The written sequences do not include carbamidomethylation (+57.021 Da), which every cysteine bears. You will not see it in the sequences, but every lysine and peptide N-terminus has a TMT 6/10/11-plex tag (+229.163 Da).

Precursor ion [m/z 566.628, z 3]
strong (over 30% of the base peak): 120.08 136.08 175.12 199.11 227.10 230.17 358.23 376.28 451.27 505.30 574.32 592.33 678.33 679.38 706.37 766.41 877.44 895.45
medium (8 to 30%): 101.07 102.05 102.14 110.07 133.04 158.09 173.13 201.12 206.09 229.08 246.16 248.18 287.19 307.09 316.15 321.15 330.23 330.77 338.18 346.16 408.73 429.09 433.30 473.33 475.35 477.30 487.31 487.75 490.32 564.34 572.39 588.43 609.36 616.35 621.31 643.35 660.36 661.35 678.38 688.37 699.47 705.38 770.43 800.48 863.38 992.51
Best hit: GAFSNPESLDLYR
Conf.: almost certain, 99%
Not ruled out: n/a
Modified residues: only the fixed ones | Molecular formula: C73[13C]4H117N18[15N]O24 | Backbone bonds with an ion: 11 of 12 | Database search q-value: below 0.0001 | Organism: Rattus norvegicus | Order not fixed by the main ion series: L9-D10
Fragment annotation: {"102.05": "imm E", "120.08": "imm F", "136.08": "imm Y", "158.09": "y1-NH3", "173.13": "int(SL-CO)", "175.12": "y1", "199.11": "int(PE-CO)", "201.12": "int(SL)", "227.10": "int(PE)", "230.17": "tag ion", "287.19": "b1", "316.15": "int(SLD)", "321.15": "y2-NH3", "330.23": "a2", "338.18": "y2", "358.23": "b2", "451.27": "y3", "477.30": "a3", "487.75": "y8-H2O^2", "505.30": "b3", "564.34": "a4", "574.32": "b4-H2O", "592.33": "b4", "679.38": "y5", "688.37": "b5-H2O", "706.37": "b5", "766.41": "y6", "877.44": "y7-H2O", "895.45": "y7", "992.51": "y8"}

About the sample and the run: Species: Rattus norvegicus. Sample details: strain: INS-1E; material: cell lysate; medium: Krebs-Ringer bicarbonate HEPES buffer; multiplexed conditions: high glucose 16.7 mM and low glucose 2.5 mM at 5, 30 and 60 min. Protein cleavage by trypsin. Source instrument: LTQ Orbitrap Elite.